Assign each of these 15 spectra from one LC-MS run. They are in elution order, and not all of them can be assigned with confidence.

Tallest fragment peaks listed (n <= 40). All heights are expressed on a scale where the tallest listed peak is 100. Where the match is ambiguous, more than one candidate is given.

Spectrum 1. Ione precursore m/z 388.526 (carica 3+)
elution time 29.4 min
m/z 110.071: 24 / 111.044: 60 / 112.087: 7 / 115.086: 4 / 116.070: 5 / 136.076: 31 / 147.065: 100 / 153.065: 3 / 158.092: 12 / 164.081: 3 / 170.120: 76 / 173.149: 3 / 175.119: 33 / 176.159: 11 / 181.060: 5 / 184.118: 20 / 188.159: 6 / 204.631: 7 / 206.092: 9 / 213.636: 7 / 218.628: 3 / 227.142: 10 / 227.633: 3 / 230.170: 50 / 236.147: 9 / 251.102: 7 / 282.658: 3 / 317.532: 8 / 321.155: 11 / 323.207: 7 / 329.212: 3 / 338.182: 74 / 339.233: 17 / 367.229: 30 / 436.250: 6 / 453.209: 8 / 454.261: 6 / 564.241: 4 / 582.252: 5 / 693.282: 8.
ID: (tmt)-HSQEDYR
Match confidence: 0.99
Alternative assignments: none
Annotated peaks: y2 at 338.18, intact tag at 230.17, y1 at 175.12, imm. Y at 136.08, b1 at 367.23, imm. H at 110.07, b1(2+) at 184.12, a1 at 339.23, y1-NH3 at 158.09, y2-NH3 at 321.16, y5-NH3 at 693.28, y3 at 453.21, imm. R-NH3 at 112.09, b2 at 454.26, b2-H2O at 436.25, y4 at 582.25, y4-H2O at 564.24, b2(2+) at 227.63, b3-H2O(2+) at 282.66, b2-H2O(2+) at 218.63

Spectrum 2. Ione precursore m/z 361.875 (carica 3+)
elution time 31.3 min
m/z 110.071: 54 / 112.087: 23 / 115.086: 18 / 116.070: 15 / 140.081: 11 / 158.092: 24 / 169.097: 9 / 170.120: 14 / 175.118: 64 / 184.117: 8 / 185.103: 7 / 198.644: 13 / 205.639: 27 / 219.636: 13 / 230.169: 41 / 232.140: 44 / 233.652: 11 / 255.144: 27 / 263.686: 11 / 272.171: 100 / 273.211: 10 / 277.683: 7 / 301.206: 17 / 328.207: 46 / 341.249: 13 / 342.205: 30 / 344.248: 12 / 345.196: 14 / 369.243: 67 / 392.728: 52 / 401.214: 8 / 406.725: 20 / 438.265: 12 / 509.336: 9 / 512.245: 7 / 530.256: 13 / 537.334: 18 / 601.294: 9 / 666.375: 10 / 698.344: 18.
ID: (tmt)-RPAEEPR
Match confidence: 0.99
Alternative assignments: none
Annotated peaks: y2 at 272.17, y1 at 175.12, intact tag at 230.17, b4(2+) at 342.21, y2-NH3 at 255.14, y1-NH3 at 158.09, imm. R-NH3 at 112.09, b5(2+) at 406.73, y6 at 698.34, b3-NH3 at 537.33, y4 at 530.26, b2-NH3(2+) at 233.65, b4-NH3 at 666.38, y5 at 601.29, y3 at 401.21, b3(2+) at 277.68, y4-H2O at 512.25

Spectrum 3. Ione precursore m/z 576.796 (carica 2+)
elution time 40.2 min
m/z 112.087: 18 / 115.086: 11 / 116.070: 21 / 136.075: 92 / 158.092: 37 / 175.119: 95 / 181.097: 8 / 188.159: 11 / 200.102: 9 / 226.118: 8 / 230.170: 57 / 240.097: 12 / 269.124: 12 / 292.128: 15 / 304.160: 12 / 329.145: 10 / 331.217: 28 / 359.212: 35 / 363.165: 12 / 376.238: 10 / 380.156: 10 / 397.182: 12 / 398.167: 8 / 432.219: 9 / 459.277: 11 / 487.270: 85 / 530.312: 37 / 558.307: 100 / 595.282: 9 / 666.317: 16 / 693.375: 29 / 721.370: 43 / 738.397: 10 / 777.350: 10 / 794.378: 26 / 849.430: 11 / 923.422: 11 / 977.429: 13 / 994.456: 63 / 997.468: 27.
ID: (tmt)-EQAYQER
Match confidence: 0.99
Alternative assignments: none
Annotated peaks: b3 at 558.31, y1 at 175.12, imm. Y at 136.08, b2 at 487.27, intact tag at 230.17, b4 at 721.37, a3 at 530.31, y1-NH3 at 158.09, b1 at 359.21, a4 at 693.38, a1 at 331.22, y6 at 794.38, imm. R-NH3 at 112.09, y5 at 666.32, int YQ at 292.13, y2 at 304.16, int QAY at 363.17, b5 at 849.43, a2 at 459.28, y6-NH3 at 777.35, y3 at 432.22, int QA at 200.10, y4 at 595.28

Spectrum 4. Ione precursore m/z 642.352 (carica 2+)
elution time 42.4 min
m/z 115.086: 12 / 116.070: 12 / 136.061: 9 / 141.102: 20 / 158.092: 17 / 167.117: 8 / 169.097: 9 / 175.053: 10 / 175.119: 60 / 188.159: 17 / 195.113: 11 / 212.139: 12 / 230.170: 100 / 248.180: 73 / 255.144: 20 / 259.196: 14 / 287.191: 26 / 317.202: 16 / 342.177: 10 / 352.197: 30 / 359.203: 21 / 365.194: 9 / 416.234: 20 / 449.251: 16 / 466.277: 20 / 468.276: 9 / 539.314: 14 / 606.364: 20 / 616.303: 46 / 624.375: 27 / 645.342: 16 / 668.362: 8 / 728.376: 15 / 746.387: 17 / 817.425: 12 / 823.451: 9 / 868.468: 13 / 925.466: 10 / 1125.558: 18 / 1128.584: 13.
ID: unidentified

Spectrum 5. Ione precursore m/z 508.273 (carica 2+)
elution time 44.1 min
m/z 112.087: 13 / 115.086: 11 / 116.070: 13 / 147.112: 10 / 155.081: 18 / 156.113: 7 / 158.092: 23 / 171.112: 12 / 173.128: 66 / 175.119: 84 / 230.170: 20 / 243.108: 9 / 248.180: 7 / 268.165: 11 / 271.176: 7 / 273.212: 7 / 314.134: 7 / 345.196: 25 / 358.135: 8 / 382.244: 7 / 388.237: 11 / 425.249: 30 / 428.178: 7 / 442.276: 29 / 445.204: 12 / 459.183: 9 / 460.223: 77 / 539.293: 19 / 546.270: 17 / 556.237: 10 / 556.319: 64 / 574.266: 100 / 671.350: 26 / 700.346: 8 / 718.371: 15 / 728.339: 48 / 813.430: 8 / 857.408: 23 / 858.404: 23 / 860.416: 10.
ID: (tmt)-DDNPGLR
Match confidence: 0.99
Alternative assignments: none
Annotated peaks: b3 at 574.27, y1 at 175.12, b2 at 460.22, y5 at 556.32, b5 at 728.34, y4-NH3 at 425.25, y4 at 442.28, y6 at 671.35, b1 at 345.20, y1-NH3 at 158.09, intact tag at 230.17, y5-NH3 at 539.29, int PG at 155.08, a3 at 546.27, imm. R-NH3 at 112.09, int GL at 171.11, int PGL at 268.17, a5 at 700.35, y2-NH3 at 271.18

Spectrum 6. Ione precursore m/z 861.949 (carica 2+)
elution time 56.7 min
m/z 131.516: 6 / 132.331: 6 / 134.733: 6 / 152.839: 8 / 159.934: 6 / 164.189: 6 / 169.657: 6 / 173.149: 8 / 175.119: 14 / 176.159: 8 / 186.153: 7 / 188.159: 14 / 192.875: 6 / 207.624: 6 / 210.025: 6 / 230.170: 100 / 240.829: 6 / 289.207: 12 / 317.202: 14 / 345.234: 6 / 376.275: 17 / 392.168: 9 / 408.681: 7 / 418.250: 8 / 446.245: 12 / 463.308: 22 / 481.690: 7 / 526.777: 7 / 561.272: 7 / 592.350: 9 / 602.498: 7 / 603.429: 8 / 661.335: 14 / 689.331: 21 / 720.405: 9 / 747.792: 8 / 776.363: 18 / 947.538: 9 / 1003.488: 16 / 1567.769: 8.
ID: (tmt)-SENESLNQESK(tmt)
Match confidence: 0.99
Alternative assignments: none
Annotated peaks: intact tag at 230.17, y2 at 463.31, b4 at 689.33, b5 at 776.36, y1 at 376.28, b7 at 1003.49, a4 at 661.34, b1 at 317.20, a1 at 289.21, b2 at 446.25, y4 at 720.41, y6 at 947.54, y3 at 592.35, a2 at 418.25

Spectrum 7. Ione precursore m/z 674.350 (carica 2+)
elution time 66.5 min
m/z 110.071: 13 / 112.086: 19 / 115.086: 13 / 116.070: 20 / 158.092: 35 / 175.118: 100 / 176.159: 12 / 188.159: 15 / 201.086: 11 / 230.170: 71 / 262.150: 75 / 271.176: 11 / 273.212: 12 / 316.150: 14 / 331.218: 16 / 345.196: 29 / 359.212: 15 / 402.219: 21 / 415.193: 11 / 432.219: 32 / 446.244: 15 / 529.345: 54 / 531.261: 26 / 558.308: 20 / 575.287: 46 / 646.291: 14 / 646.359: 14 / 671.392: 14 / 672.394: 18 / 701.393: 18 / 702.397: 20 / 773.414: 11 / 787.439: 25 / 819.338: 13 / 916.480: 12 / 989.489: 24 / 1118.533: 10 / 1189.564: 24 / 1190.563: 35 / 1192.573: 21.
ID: (tmt)-ESEVLEGAER
Match confidence: 0.99
Alternative assignments: none
Annotated peaks: y1 at 175.12, intact tag at 230.17, b3 at 575.29, y1-NH3 at 158.09, y4 at 432.22, b5 at 787.44, y9 at 989.49, imm. R-NH3 at 112.09, a1 at 331.22, b1 at 359.21, b2 at 446.24, int SEV at 316.15, b6 at 916.48, y7 at 773.41, y4-NH3 at 415.19

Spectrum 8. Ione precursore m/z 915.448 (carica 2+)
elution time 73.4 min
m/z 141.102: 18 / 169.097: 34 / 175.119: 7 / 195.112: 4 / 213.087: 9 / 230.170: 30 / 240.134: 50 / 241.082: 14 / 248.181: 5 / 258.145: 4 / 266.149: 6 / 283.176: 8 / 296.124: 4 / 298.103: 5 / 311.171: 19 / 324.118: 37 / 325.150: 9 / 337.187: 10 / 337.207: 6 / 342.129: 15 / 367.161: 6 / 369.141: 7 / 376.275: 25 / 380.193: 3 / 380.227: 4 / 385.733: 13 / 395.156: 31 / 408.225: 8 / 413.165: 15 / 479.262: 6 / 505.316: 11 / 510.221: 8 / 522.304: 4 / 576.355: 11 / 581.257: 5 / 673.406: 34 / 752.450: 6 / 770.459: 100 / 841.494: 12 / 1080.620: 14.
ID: (ac)-S(ph)ETAPAAPAAAPPAEK(tmt)
Match confidence: 0.50
Alternative assignments: (ac)-SET(ph)APAAPAAAPPAEK(tmt) 0.45
These differ only in where the modification sits.
Annotated peaks under the best match: y5 at 770.46, int APA at 240.13, y4 at 673.41, int AP at 169.10, intact tag at 230.17, y1 at 376.28, int APAA at 311.17, int AP-CO at 141.10, b3-H3PO4 at 342.13, b4-H3PO4 at 413.17, y9 at 1080.62, b2-H3PO4 at 241.08, y6 at 841.49, y2 at 505.32, y3 at 576.36, int PAAP at 337.19, int PAAPA at 408.23, b5-H3PO4 at 510.22, int PAAPAA at 479.26, y5-H2O at 752.45, int APP at 266.15, b6-H3PO4 at 581.26, int PP at 195.11

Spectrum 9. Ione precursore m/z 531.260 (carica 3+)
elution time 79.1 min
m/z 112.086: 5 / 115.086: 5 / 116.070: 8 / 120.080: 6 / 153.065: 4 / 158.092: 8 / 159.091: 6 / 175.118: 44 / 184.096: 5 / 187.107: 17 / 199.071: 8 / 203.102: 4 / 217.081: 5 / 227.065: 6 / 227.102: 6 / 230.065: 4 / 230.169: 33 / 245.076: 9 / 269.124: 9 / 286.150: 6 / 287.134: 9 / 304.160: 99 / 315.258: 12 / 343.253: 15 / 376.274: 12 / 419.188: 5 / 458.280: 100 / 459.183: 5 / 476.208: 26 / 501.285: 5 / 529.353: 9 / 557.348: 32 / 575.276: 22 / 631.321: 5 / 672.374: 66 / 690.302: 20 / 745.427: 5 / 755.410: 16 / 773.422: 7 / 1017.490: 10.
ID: (tmt)-IDVDTEDVGDER
Match confidence: 0.99
Alternative assignments: none
Annotated peaks: b2 at 458.28, y2 at 304.16, b4 at 672.37, y1 at 175.12, intact tag at 230.17, b3 at 557.35, y4 at 476.21, y5 at 575.28, y6 at 690.30, b5-H2O at 755.41, b1 at 343.25, a1 at 315.26, b7 at 1017.49, y2-NH3 at 287.13, int ED at 245.08, a3 at 529.35, int DT-H2O at 199.07, y1-NH3 at 158.09, b5 at 773.42, int ED-H2O at 227.07, y2-H2O at 286.15, y3 at 419.19, a5 at 745.43, int DT at 217.08, y4-NH3 at 459.18, imm. R-NH3 at 112.09

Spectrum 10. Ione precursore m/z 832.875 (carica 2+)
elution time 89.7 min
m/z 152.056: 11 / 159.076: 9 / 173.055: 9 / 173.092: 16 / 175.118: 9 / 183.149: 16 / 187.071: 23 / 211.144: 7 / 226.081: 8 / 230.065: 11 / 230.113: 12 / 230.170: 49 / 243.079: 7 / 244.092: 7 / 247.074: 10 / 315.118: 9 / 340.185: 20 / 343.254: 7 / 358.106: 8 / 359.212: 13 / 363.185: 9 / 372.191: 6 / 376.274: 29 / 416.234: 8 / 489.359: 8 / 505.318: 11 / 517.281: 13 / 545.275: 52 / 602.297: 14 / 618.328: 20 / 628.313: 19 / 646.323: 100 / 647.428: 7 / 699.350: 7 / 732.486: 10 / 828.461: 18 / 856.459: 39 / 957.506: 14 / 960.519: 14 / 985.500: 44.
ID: (tmt)-EGETPLEMDADGAT
Match confidence: 0.65
Alternative assignments: none
Annotated peaks: b4 at 646.32, b3 at 545.28, intact tag at 230.17, b7 at 985.50, b6 at 856.46, int GE at 187.07, int PLE at 340.19, a4 at 618.33, b4-H2O at 628.31, a6 at 828.46, int PL-CO at 183.15, y2-H2O at 173.09, a7 at 957.51, b1 at 359.21, a3 at 517.28, y3-H2O at 230.11, int MD at 247.07, int GE-CO at 159.08, int DG at 173.06, b2 at 416.23, int ADG at 244.09, int PL at 211.14

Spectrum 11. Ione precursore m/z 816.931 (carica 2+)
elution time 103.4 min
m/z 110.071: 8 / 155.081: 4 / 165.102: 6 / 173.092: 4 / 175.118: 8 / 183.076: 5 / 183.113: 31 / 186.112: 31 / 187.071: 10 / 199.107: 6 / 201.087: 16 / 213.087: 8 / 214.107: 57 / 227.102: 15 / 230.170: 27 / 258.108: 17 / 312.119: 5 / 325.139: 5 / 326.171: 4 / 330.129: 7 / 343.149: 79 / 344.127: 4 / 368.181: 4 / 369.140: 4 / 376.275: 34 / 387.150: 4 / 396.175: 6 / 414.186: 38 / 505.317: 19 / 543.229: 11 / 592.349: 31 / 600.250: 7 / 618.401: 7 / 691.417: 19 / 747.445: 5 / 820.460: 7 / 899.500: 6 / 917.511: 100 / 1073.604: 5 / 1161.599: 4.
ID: no reliable match

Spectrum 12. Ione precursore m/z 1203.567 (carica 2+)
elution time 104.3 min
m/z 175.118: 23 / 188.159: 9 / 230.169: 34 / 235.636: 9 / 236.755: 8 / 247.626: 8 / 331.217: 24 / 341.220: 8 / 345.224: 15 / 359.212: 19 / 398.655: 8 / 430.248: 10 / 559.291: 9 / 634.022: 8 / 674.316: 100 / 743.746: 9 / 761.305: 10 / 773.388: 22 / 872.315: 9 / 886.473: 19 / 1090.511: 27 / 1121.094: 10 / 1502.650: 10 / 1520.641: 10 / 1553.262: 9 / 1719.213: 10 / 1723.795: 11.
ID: (tmt)-EAEDVIWEDSASENQEGLR
Match confidence: 0.99
Alternative assignments: none
Annotated peaks: b4 at 674.32, intact tag at 230.17, y10 at 1090.51, a1 at 331.22, y1 at 175.12, b5 at 773.39, b1 at 359.21, b6 at 886.47, y3 at 345.22, b2 at 430.25, y13 at 1520.64, y13-H2O at 1502.65, b3 at 559.29

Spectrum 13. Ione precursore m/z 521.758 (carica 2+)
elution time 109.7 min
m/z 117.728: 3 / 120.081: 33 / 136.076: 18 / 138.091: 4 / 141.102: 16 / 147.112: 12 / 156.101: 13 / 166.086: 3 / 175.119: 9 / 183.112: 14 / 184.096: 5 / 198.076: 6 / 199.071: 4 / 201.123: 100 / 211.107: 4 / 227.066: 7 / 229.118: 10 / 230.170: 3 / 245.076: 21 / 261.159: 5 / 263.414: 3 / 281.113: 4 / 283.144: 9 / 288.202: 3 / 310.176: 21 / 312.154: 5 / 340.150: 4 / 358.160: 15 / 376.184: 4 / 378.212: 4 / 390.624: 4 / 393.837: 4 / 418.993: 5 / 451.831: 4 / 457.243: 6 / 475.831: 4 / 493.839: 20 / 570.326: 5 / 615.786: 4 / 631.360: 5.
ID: unassigned

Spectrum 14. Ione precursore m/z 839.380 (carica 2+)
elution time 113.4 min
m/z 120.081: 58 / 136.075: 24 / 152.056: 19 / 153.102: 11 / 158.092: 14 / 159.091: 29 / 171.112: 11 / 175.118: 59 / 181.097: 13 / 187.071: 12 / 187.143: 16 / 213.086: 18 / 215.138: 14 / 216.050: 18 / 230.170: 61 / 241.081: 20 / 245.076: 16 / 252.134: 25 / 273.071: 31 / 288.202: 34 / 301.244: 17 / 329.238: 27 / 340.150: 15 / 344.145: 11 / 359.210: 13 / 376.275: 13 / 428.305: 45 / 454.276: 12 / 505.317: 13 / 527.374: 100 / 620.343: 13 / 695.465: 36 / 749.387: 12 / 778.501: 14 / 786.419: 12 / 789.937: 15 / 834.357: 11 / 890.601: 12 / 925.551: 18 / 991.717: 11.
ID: unidentified

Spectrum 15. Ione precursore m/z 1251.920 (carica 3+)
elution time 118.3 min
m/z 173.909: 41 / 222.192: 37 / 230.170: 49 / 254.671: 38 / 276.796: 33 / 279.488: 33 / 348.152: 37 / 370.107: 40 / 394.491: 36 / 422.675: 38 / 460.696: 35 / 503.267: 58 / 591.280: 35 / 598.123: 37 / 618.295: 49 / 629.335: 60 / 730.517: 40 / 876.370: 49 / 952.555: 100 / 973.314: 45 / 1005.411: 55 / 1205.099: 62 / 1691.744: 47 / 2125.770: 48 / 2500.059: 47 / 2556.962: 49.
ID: (tmt)-TGDDEEEPEDADENAEEELLRGEPLLPAGTQR
Match confidence: 0.60
Alternative assignments: none
Annotated peaks: y9 at 952.56, y6 at 629.34, b3 at 503.27, b7 at 1005.41, b4 at 618.30, b6 at 876.37, intact tag at 230.17

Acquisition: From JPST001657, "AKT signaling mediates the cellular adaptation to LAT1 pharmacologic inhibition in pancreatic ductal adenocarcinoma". This sample is of Homo sapiens origin. Sample details: strain: MIA PaCa-2; material: cells. Peptides were produced with trypsin as the protease. Data were collected on Q Exactive.